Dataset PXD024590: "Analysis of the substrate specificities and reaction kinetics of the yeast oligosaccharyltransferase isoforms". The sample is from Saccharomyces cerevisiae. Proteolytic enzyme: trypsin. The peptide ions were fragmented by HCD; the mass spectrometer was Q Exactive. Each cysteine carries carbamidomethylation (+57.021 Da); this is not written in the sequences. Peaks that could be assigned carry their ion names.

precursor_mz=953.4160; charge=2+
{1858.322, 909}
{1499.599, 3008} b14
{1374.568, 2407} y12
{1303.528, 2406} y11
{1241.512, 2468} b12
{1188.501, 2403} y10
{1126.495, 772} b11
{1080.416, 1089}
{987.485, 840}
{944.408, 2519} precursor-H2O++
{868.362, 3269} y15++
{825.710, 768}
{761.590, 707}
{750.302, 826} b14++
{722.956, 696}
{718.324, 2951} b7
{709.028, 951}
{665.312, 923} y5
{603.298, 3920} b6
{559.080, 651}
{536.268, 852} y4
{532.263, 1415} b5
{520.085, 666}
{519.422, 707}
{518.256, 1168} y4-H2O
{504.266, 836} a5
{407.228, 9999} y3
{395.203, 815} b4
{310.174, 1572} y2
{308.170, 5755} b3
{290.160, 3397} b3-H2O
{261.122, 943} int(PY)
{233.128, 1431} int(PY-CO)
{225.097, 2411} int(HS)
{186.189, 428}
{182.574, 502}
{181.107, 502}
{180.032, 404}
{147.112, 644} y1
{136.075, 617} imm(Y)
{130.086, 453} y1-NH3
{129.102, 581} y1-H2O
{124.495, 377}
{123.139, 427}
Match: AVHSHADGTSYDEEPYK
Confidence: 0.99
PTMs: none
Molecular formula: C82H116N22O31
Calculated monoisotopic mass: 1904.8177 Da
Cleavages seen: 12 of 16
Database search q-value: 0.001
Protein: Dolichyl-diphosphooligosaccharide--protein glycosyltransferase subunit WBP1 (WBP1, P33767)
Location: 269-285
Taxon: Saccharomyces cerevisiae
Specificity: one end was not made by the enzyme